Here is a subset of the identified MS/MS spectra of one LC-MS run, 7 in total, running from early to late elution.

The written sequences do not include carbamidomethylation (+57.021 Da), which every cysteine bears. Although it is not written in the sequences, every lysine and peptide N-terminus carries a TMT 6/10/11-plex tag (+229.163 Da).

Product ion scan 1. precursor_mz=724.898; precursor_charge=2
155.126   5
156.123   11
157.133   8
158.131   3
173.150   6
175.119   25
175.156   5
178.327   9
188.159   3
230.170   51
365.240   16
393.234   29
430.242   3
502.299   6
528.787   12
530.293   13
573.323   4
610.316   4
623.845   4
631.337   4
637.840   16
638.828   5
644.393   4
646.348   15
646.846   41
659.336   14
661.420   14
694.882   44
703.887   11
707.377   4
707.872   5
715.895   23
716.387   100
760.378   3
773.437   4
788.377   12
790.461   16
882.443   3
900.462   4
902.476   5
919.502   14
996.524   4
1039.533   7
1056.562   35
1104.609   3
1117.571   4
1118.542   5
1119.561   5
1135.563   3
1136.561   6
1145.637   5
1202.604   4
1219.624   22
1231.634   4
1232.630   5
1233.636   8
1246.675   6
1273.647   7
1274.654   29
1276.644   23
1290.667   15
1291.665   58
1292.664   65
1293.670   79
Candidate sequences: {"YHEEKER": "confident, 99%"}
Peak annotations: y1 at 175.119 | intact tag at 230.170 | a1 at 365.240 | b1 at 393.234 | a2 at 502.299 | y6^2+ at 528.787 | b2 at 530.293 | b5^2+ at 573.323 | a3 at 631.337 | b6^2+ at 637.840 | y3-NH3 at 644.393 | b3 at 659.336 | y3 at 661.420 | precursor-H2O^2+ at 715.895 | precursor-NH3^2+ at 716.387 | a4 at 760.378 | y4-NH3 at 773.437 | b4 at 788.377 | y4 at 790.461 | y5-NH3 at 902.476 | y5 at 919.502 | y6-NH3 at 1039.533 | y6 at 1056.562 | b5 at 1145.637

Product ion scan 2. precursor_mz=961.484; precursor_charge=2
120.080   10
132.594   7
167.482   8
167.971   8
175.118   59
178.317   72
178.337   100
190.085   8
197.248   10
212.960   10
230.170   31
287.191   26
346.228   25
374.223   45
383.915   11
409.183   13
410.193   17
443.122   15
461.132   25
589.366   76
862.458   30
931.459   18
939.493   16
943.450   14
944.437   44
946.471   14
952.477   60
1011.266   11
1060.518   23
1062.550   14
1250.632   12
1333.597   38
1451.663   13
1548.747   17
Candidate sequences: {"GSPSGGSTAEASDTLSIR": "fairly confident, 90%"}
Peak annotations: y1 at 175.118 | intact tag at 230.170 | b1 at 287.191 | a2 at 346.228 | b2 at 374.223 | y5 at 589.366 | y8 at 862.458 | b9 at 931.459 | precursor-H2O^2+ at 952.477 | b10 at 1060.518 | y10 at 1062.550 | y12 at 1250.632 | b13 at 1333.597 | y16 at 1548.747

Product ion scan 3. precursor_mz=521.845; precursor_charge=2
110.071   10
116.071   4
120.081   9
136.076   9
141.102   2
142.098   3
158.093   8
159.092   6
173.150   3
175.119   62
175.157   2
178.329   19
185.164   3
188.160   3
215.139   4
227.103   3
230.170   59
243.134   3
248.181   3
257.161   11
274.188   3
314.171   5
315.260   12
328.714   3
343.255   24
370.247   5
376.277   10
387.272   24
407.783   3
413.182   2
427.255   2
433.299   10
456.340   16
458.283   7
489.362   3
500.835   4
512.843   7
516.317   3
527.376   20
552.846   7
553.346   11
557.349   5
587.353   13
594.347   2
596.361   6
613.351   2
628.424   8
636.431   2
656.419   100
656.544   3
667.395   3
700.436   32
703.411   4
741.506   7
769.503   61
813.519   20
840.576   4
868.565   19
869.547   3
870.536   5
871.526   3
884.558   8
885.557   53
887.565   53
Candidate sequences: {"LLAELVR": "confident, 99%"}
Peak annotations: y1-NH3 at 158.093 | y1 at 175.119 | internal EL-CO at 215.139 | intact tag at 230.170 | internal EL at 243.134 | y2-NH3 at 257.161 | y2 at 274.188 | internal LAE at 314.171 | a1 at 315.260 | b1 at 343.255 | y3-NH3 at 370.247 | y3 at 387.272 | internal LAEL at 427.255 | b2 at 456.340 | precursor-H2O^2+ at 512.843 | y4 at 516.317 | b3 at 527.376 | y5 at 587.353 | a4 at 628.424 | b4 at 656.419 | y6 at 700.436 | a5 at 741.506 | b5 at 769.503 | a6 at 840.576 | b6 at 868.565

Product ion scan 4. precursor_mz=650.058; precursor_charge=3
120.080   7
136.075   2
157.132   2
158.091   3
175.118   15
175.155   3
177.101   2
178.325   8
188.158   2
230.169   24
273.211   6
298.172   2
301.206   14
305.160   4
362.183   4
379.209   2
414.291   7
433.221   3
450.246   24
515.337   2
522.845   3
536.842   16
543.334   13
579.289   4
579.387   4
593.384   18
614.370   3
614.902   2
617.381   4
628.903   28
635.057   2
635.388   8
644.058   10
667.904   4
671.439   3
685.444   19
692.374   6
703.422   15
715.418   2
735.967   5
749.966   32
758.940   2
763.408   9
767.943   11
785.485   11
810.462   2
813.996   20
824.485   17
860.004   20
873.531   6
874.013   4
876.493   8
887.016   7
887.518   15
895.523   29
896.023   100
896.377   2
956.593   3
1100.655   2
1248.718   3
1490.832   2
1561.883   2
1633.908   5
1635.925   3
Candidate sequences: {"ALEATKLAIEAGFR": "confident, 99%"}
Peak annotations: imm F at 120.080 | y1-NH3 at 158.091 | y1 at 175.118 | intact tag at 230.169 | a1 at 273.211 | b1 at 301.206 | y2-NH3 at 305.160 | y3-NH3 at 362.183 | y3 at 379.209 | b2 at 414.291 | y4-NH3 at 433.221 | y4 at 450.246 | a3 at 515.337 | b6^2+ at 536.842 | b3 at 543.334 | y5 at 579.289 | b7^2+ at 593.384 | b4 at 614.370 | y9^2+ at 617.381 | b8^2+ at 628.903 | precursor-H2O^3+ at 644.058 | y10^2+ at 667.904 | b9^2+ at 685.444 | y6 at 692.374 | y11^2+ at 703.422 | b5 at 715.418 | b10^2+ at 749.966 | y12-H2O^2+ at 758.940 | y7 at 763.408 | y12^2+ at 767.943 | b11^2+ at 785.485 | b12^2+ at 813.996 | y13^2+ at 824.485 | y8 at 876.493

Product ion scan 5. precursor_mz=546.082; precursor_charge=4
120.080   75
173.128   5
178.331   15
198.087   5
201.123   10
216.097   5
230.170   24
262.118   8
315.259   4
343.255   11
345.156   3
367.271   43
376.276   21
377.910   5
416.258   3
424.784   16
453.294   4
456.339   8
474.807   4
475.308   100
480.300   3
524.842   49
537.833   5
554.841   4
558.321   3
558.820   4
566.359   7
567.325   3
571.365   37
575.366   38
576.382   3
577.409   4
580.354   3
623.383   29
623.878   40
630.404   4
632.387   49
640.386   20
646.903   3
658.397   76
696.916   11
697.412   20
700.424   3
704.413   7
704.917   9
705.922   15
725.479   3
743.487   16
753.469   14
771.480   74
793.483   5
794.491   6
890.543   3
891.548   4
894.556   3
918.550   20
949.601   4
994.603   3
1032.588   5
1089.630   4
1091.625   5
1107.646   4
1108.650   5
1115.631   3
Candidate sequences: {"IIDSLFNTVTDKK": "confident, 99%"}
Peak annotations: imm F at 120.080 | internal SL-CO at 173.128 | internal NT-H2O at 198.087 | internal SL at 201.123 | internal NT at 216.097 | intact tag at 230.170 | internal FN at 262.118 | a1 at 315.259 | b1 at 343.255 | y2^2+ at 367.271 | y1 at 376.276 | y3^2+ at 424.784 | b2 at 456.339 | y4^2+ at 475.308 | y5^2+ at 524.842 | y6-H2O^2+ at 566.359 | b3 at 571.365 | y6^2+ at 575.366 | y7-H2O^2+ at 623.383 | y7-NH3^2+ at 623.878 | a4 at 630.404 | y7^2+ at 632.387 | b4-H2O at 640.386 | b4 at 658.397 | y8-H2O^2+ at 696.916 | y8-NH3^2+ at 697.412 | y8^2+ at 705.922 | a5 at 743.487 | b5-H2O at 753.469 | b5 at 771.480 | b6 at 918.550 | y4 at 949.601 | b7 at 1032.588 | b8-H2O at 1115.631

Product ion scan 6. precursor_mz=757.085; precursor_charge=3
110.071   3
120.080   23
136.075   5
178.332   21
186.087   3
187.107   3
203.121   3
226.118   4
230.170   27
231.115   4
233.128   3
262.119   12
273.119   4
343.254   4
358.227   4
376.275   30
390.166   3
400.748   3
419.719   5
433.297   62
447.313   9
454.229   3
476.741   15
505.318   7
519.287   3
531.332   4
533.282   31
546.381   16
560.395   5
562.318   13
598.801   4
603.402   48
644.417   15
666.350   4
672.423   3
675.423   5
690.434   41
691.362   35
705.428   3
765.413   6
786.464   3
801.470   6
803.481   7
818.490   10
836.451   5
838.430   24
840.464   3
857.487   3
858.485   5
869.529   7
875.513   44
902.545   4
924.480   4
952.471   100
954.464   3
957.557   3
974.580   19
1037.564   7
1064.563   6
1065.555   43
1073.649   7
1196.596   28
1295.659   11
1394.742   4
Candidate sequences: {"QGFEFNIMVVGQSGLGK": "confident, 99%"}
Peak annotations: imm F at 120.080 | internal GQ at 186.087 | internal MV-CO at 203.121 | intact tag at 230.170 | internal MV at 231.115 | internal FN at 262.119 | internal GQS at 273.119 | b1 at 358.227 | y1 at 376.275 | y6-H2O^2+ at 400.748 | y2 at 433.297 | y3 at 546.381 | b3 at 562.318 | y4 at 603.402 | y5-H2O at 672.423 | y5 at 690.434 | b4 at 691.362 | y6-NH3 at 801.470 | y6 at 818.490 | b5 at 838.430 | y7-NH3 at 858.485 | y7 at 875.513 | a6 at 924.480 | b6 at 952.471 | y8-NH3 at 957.557 | y8 at 974.580 | a7 at 1037.564 | b7 at 1065.555 | y9 at 1073.649 | b8 at 1196.596 | b9 at 1295.659 | b10 at 1394.742

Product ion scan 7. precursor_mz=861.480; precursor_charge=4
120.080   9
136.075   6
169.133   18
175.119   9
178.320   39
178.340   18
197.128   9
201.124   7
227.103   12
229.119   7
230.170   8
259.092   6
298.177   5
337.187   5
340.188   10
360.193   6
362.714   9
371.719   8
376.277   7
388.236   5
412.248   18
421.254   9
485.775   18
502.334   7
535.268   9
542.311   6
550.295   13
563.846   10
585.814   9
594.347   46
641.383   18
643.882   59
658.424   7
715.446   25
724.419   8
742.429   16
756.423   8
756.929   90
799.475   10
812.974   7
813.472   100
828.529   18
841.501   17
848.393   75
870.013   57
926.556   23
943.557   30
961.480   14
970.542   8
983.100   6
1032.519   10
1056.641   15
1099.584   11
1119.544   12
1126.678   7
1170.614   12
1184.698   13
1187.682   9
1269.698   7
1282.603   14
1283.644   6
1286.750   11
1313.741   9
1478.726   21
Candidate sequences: {"MKSLGPDVPELIILPVYSALPSEMQTR": "confident, 99%"}
Peak annotations: imm Y at 136.075 | internal VP-CO at 169.133 | y1 at 175.119 | internal VP at 197.128 | internal SL at 201.124 | internal PE at 227.103 | intact tag at 230.170 | internal LPS at 298.177 | internal PEL at 340.188 | internal PVY at 360.193 | y4 at 535.268 | b7^2+ at 594.347 | b8^2+ at 643.882 | b10^2+ at 756.929 | b11^2+ at 813.472 | y7 at 848.393 | b12^2+ at 870.013 | b13^2+ at 926.556 | y8 at 961.480 | b14^2+ at 983.100 | y9 at 1032.519 | y10 at 1119.544 | b7 at 1187.682 | y11 at 1282.603 | b8 at 1286.750 | y13 at 1478.726

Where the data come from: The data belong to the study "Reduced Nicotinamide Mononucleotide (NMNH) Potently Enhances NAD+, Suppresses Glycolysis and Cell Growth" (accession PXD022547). The origin of the sample is Homo sapiens. Sample details: material: cultured cells. Peptides were generated by digestion with trypsin. Instrument and fragmentation method: Orbitrap Fusion Lumos, HCD.